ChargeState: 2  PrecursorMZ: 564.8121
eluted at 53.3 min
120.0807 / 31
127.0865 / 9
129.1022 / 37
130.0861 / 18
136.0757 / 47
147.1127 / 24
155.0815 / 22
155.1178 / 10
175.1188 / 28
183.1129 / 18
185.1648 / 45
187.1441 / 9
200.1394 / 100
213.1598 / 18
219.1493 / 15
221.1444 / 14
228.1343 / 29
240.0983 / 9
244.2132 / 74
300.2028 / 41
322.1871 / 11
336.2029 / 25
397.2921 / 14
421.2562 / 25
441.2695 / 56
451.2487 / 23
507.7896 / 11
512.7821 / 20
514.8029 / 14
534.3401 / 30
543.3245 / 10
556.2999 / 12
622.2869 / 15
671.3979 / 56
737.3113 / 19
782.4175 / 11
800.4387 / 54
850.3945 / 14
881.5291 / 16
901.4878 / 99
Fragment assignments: 175.1188 y1, 322.1871 y2, 421.2562 y3, 534.3401 y4, 671.3979 y5, 336.2029 y5++, 800.4387 y6, 901.4878 y7, 451.2487 y7++, 507.7896 y8++, 228.1343 b2, 200.1394 a2, 556.2999 parent-NH3++, 185.1648 int. LV-CO, 213.1598 int. LV, 120.0807 F immonium
Top hit: NLTEHLVFR
Chance of being right: 99%
Mods: none; Theoretical neutral mass: 1127.6087 Da; Intensity explained: 53%; Cleavages seen: 8 of 8; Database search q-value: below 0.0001

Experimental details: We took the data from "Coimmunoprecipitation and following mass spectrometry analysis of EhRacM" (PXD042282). Sample source (organism): Entamoeba histolytica HM-1:IMSS. Experimental condition: strain: HM-1:IMSS; material: trophozoites; genotype: empty vector (pEhEx-HA mock); treatment: DSP crosslinking; medium: BIS medium; extract: anti-HA co-immunoprecipitation eluate. The proteins underwent trypsin digestion. MS/MS acquired on Orbitrap Fusion Lumos.